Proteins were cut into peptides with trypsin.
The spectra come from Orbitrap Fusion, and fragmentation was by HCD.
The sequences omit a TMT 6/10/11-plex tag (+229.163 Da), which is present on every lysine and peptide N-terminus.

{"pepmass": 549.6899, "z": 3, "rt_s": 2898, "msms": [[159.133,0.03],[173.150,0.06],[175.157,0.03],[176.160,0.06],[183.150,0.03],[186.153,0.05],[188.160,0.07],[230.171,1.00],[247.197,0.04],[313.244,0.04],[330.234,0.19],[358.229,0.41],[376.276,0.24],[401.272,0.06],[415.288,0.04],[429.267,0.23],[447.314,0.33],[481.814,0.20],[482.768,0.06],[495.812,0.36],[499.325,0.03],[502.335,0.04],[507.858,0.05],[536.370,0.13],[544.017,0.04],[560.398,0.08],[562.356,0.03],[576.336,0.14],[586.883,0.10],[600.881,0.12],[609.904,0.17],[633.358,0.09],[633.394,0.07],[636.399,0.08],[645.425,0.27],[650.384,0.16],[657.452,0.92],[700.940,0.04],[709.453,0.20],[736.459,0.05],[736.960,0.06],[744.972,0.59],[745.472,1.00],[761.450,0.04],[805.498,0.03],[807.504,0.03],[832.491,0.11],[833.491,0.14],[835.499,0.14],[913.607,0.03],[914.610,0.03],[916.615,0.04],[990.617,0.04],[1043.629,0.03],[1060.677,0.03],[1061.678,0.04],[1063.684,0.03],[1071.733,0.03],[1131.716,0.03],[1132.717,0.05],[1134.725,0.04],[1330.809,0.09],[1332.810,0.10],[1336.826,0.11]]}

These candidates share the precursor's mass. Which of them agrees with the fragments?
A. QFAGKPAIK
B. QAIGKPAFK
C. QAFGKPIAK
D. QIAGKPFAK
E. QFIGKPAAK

C, peptide QAFGKPIAK.

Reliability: very high, 99%
Assignments:
230.17 intact tag
657.45 y4
358.23 b1
495.81 b5^2+
447.31 y2
645.43 y8^2+
376.28 y1
429.27 b2
330.23 a1
609.90 y7^2+
576.34 b3
536.37 y6^2+
600.88 b7^2+
633.36 b4
636.40 b8^2+
560.40 y3
633.39 AFGK internal
401.27 a2
507.86 y5^2+
544.02 p-17^3+
990.62 b5
415.29 GK internal
562.36 FGK internal
1071.73 y6